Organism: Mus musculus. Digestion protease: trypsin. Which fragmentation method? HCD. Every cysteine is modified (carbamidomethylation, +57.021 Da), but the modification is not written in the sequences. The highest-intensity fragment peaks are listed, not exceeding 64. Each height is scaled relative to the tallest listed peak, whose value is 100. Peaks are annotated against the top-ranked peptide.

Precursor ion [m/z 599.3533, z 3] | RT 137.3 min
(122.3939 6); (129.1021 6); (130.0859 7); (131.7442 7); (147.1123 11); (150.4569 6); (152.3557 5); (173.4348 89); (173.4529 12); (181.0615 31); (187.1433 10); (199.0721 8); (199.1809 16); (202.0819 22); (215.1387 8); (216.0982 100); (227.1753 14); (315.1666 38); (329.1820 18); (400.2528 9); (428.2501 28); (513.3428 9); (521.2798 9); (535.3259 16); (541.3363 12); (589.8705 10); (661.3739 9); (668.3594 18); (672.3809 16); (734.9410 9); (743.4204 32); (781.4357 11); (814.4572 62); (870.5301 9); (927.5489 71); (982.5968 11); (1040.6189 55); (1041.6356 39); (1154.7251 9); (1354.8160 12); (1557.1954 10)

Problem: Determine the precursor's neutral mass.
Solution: That works out to 1795.038 Da: (m/z − 1.00728) × 3.

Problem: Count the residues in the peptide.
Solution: Residues: 16.

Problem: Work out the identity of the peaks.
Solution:
129.1021	y1-H2O
130.0859	y1-NH3
147.1123	y1
199.0721	b2-NH3
199.1809	internal IL-CO
202.0819	internal SN
216.0982	b2
227.1753	internal IL
315.1666	internal LSN
329.1820	b3
428.2501	internal ILSN
535.3259	y4
672.3809	y5
743.4204	y6
814.4572	y7
927.5489	y8
982.5968	b9
1040.6189	y9

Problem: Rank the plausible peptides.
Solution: SQILSNILIAAHQFIK
How sure: 0.99

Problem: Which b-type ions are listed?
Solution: b2, b3 and b9.

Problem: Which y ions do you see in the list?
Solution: y1, y4, y5, y6, y7, y8 and y9.